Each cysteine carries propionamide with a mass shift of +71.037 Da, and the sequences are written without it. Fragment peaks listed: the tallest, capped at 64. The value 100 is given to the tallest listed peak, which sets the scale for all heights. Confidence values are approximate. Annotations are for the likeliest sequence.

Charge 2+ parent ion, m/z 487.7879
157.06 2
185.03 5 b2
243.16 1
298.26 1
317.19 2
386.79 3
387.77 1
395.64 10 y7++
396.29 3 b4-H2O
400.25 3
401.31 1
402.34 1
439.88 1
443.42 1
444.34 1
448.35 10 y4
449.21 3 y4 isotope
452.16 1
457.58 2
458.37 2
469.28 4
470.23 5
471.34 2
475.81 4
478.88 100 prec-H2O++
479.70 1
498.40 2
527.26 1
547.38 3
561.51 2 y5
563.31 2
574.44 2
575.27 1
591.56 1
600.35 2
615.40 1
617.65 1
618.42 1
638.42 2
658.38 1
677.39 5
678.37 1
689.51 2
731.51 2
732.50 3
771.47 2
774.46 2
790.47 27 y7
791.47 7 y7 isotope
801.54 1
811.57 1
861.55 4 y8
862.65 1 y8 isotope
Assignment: IATQLMLGK (very high)
Explained intensity: 68% | Bonds covered: 4 of 8 | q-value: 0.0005 | Precursor neutral mass: 973.561 Da

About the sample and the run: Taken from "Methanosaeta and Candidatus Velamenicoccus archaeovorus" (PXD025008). Experimental condition: run type: fraction series; organism: Methanosaeta and Candidatus Velamenicoccus archaeovorus (enrichment culture); material: cells; medium: methanogenic medium with limonene as carbon source; fraction: gel slice 01. Proteolysis was carried out with trypsin. The spectra come from LTQ Orbitrap Velos, and fragmentation was by CID. Fragments were measured at unit resolution, so match them within 0.5 m/z.